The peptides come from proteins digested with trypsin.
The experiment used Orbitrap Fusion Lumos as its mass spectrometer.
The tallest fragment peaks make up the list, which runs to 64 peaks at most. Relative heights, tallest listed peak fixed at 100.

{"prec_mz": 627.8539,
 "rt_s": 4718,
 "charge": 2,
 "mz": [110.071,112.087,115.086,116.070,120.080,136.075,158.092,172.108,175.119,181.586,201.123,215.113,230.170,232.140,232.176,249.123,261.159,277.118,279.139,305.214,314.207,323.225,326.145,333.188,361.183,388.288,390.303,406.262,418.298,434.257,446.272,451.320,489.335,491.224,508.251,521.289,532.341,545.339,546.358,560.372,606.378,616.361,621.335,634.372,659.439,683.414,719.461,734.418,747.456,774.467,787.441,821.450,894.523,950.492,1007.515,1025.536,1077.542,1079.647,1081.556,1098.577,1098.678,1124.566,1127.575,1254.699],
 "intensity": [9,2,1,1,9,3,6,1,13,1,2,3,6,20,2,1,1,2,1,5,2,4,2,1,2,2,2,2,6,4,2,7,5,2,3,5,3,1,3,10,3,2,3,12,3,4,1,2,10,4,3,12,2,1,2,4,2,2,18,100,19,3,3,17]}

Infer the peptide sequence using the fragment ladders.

For the precursor at m/z 627.8539 in charge state 2+, the neutral mass is 1253.693 Da.

Series: y; read from: C-terminus; start: water plus a proton (19.018):
y1 175.119: +156.101 = R
y2 232.140: +57.021 = G
y3 361.183: +129.043 = E
y4 508.251: +147.068 = F
y5 621.335: +113.084 = L/I
y6 734.418: +113.083 = L/I
y7 821.450: +87.032 = S
Between the last y ion and the whole peptide (MH+): 433.25 = E with the terminal +304.21

The b ions, taken from the N-terminus, build up from a proton (1.007):
b1 434.257: +433.250 = E with the terminal +304.21
b2 521.289: +87.032 = S
b3 634.372: +113.083 = L/I
b4 747.456: +113.084 = L/I
b5 894.523: +147.067 = F
Interval from the last b ion to the full peptide (MH+ less H2O): 342.17 = possibly R + W (order not shown)

The matched sequence, [TMTpro]-ESLLFEGR, has a theoretical mass of 1253.694 Da. Caveat: nothing in these steps tells L from I.

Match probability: 0.99
Labelled peaks:
R-NH3 immonium 112.087
F immonium 120.080
y1-NH3 158.092
y1 175.119
y2-NH3 215.113
y2 232.140
cleaved tag 305.214
int SLL 314.207
y3 361.183
a1 406.262
b1 434.257
y4-NH3 491.224
y4 508.251
b2 521.289
a3 606.378
b3-H2O 616.361
y5 621.335
b3 634.372
a4 719.461
y6 734.418
b4 747.456
y7 821.450
b5 894.523
parent 1254.699